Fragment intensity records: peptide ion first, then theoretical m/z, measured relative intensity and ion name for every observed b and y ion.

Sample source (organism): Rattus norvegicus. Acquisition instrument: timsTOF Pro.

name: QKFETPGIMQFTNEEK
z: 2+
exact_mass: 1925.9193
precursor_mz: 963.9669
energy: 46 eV
mass: [276.155,404.229,405.198,533.272,620.289,634.320,767.357,895.416,901.478,1026.456,1032.518,1139.540,1196.562,1293.614,1394.662,1523.705]
y: [48.6,50.3,19.1,33.0,17.9,100.0,63.6,24.9,49.7,17.9,30.1,15.0,24.3,22.5,21.4,17.9]
annotation: ["y2","b3","y3","b4","y5","b5","y6","y7","b8","y8","b9","y9","y10","y11","y12","y13"]

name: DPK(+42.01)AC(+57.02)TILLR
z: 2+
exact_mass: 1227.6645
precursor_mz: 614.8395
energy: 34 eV
mass: [213.087,288.203,383.193,401.287,454.230,514.371,614.260,615.419,715.308,775.449,828.392,846.487,941.476,1016.592,1054.560]
y: [39.1,31.3,56.1,28.6,39.5,26.2,20.4,47.9,15.0,71.8,15.3,100.0,34.7,33.3,15.6]
annotation: ["b2","y2","b3","y3","b4","y4","b5","y5","b6","y6","b7","y7","b8","y8","b9"]

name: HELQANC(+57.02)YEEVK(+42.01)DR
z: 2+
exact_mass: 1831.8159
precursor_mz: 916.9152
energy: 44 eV
mass: [267.109,290.146,380.193,460.251,508.251,559.320,579.289,688.362,693.331,817.405,853.362,980.468,1016.425,1140.499,1145.468,1254.542,1274.511,1325.579,1373.579,1453.638,1566.722,1658.712,1695.764]
y: [81.3,43.7,43.0,68.8,100.0,58.2,64.3,51.3,69.2,24.0,28.1,36.5,34.6,41.1,41.8,18.6,3.4,28.9,34.6,24.7,20.5,7.6,18.2]
annotation: ["b2","y2","b3","y3","b4","y4","b5","y5","b6","y6","b7","y7","b8","y8","b9","y9","b10","y10","b11","y11","y12","b13","y13"]

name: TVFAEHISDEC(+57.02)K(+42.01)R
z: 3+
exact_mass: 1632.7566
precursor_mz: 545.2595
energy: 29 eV
mass: [475.224,505.255,543.753,608.275,634.298,643.793,685.330,717.328,749.325,766.862,836.357,949.441,1086.500]
y: [66.3,10.2,40.1,51.9,17.7,46.5,31.0,100.0,19.8,35.3,29.4,32.1,28.9]
annotation: ["y7++","y3","y8++","y9++","y4","y10++","b6","y11++","y5","y12++","y6","y7","y8"]

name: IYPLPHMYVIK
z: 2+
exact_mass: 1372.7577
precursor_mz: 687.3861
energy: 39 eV
mass: [260.197,359.265,374.207,522.329,653.369,790.428,852.444,887.481,1000.565,1015.507,1097.618,1114.575,1227.659]
y: [17.2,22.7,54.9,27.1,39.9,24.5,24.0,100.0,23.2,12.9,85.4,22.3,20.6]
annotation: ["y2","y3","b3","y4","y5","y6","b7","y7","y8","b8","y9","b9","b10"]

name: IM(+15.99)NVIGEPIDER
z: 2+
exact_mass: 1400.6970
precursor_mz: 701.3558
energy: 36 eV
mass: [261.127,304.162,375.170,419.188,474.238,532.273,587.322,629.325,758.368,773.386,815.389,870.439,928.473,1141.585]
y: [47.0,100.0,53.5,20.2,29.8,22.7,12.1,24.2,22.2,23.7,74.2,20.2,75.2,18.2]
annotation: ["b2","y2","b3","y3","b4","y4","b5","y5","y6","b7","y7","b8","y8","y10"]

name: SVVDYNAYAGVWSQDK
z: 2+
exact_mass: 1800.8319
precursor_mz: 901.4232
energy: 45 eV
mass: [286.176,390.198,401.203,477.230,564.266,663.310,678.309,749.346,762.378,819.400,890.437,983.447,1053.500,1124.537,1139.537,1238.580,1401.643,1615.739]
y: [31.9,36.8,44.8,28.8,32.5,100.0,36.8,71.1,44.8,42.3,98.1,20.3,28.8,28.8,31.3,6.8,23.3,25.8]
annotation: ["b3","y3","b4","y4","b5","y5","b6","b7","y6","y7","y8","b9","y9","y10","b11","y11","y12","y14"]

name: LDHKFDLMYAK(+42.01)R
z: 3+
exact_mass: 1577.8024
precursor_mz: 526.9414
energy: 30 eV
mass: [229.118,290.166,345.224,355.686,366.177,378.687,416.262,435.229,494.272,500.750,579.325,582.281,607.324,641.341,675.853,710.365,733.366,756.367,823.449,869.452,938.476,1000.492,1085.545,1163.555,1213.640,1234.593]
y: [17.9,18.5,18.3,16.5,10.1,53.8,35.7,25.0,21.2,12.5,100.0,20.8,26.4,8.1,17.9,62.5,11.5,28.2,11.9,12.3,9.9,6.9,10.7,4.6,5.4,9.9]
annotation: ["b2","y4++","y2","y5++","b3","b6++","y3","b7++","b4","b8++","y4","b9++","y9++","b5","y10++","y5","y11++","b6","y6","b7","y7","b8","y8","b9","y9","b10"]

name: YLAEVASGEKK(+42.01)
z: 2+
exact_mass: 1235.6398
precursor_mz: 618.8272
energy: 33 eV
mass: [277.155,317.218,348.192,446.261,477.234,503.282,576.303,590.314,647.340,661.352,734.372,760.420,889.463,960.500,1073.584]
y: [56.9,29.0,19.7,21.6,42.7,25.7,34.6,60.6,13.4,89.9,25.3,79.9,72.9,100.0,8.2]
annotation: ["b2","y2","b3","y3","b4","y4","b5","y5","b6","y6","b7","y7","y8","y9","y10"]

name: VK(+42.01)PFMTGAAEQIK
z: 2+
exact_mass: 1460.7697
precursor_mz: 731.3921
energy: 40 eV
mass: [270.181,388.255,514.302,517.298,588.335,645.343,659.372,716.394,803.412,817.441,874.449,948.482,1095.550,1192.603]
y: [76.8,80.6,40.3,37.2,55.0,41.9,67.4,65.9,37.2,75.2,38.0,50.4,29.5,100.0]
annotation: ["b2","y3","b4","y4","y5","b5","y6","y7","b7","y8","b8","y9","y10","y11"]

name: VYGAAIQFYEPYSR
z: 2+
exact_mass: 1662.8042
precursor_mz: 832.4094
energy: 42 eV
mass: [263.139,391.198,522.267,575.319,651.310,814.373,961.441,1089.500,1202.584,1273.621,1344.658]
y: [87.0,79.2,75.3,59.7,11.7,70.1,50.6,100.0,45.5,32.5,74.0]
annotation: ["b2","b4","y4","b6","y5","y6","y7","y8","y9","y10","y11"]

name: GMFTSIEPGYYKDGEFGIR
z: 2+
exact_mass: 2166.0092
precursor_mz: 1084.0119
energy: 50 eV
mass: [288.203,345.224,437.185,492.293,524.217,637.301,678.357,766.344,793.384,863.397,1083.482,1084.542,1304.627,1401.680,1530.722]
y: [49.6,47.4,79.0,100.0,45.1,51.9,49.6,72.2,89.5,34.6,34.6,52.6,23.3,63.9,16.5]
annotation: ["y2","y3","b4","y4","b5","b6","y6","b7","y7","b8","b10","y9","y11","y12","y13"]

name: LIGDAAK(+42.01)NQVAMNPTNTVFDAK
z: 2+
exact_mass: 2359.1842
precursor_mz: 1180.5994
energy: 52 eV
mass: [218.150,333.177,399.224,470.261,480.245,541.298,579.314,680.361,711.404,794.404,825.446,895.452,953.505,992.505,1052.573,1106.548,1123.611,1237.588,1254.651,1308.625,1368.694,1407.694,1535.752,1649.795]
y: [41.5,28.9,25.8,14.0,100.0,32.8,26.3,51.0,55.5,25.8,20.4,16.5,50.7,76.8,40.1,46.8,24.4,40.1,47.3,32.5,36.4,11.8,13.7,8.7]
annotation: ["y2","y3","b4","b5","y4","b6","y5","y6","b7","y7","b8","y8","b9","y9","b10","y10","b11","y11","b12","y12","b13","y13","y14","y15"]